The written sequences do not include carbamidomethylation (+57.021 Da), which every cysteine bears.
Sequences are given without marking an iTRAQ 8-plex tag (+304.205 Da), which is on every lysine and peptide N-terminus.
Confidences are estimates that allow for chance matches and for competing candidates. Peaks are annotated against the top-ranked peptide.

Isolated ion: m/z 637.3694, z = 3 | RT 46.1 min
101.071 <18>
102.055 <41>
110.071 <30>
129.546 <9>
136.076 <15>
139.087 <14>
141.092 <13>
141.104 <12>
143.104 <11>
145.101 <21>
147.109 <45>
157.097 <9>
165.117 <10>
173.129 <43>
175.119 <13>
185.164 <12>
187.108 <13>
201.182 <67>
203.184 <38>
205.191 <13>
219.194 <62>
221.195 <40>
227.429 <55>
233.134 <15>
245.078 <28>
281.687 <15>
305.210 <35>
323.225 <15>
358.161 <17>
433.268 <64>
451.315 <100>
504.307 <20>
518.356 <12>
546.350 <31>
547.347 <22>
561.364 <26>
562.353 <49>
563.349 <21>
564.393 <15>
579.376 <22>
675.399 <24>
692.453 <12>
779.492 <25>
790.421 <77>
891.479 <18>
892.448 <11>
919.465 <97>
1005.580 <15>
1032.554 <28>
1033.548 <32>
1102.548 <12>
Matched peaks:
101.071: imm. Q
102.055: imm. E
305.210: cleaved tag
358.161: LED internal
433.268: b1
451.315: y1
518.356: a2
546.350: b2
561.364: y2-H2O
562.353: y2-NH3
579.376: y2
675.399: b3
692.453: y3
779.492: y4
790.421: b4
919.465: b5
1032.554: b6
Putative IDs:
#1 QLEDELVSLQK | 99%
Calculated monoisotopic mass: 1909.0982 Da | Precursor mass error: -6.2 ppm | Explained intensity: 46% | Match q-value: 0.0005 | Observed mass: 1909.086 Da

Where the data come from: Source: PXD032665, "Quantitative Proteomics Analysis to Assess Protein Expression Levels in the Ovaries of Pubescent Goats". Taxon: Capra hircus. Conditions of this sample: strain: Anhui white goat; material: ovary; itraq mix: prepubertal and pubertal ovaries. Digestion was done with trypsin. The experiment used Q Exactive HF as its mass spectrometer.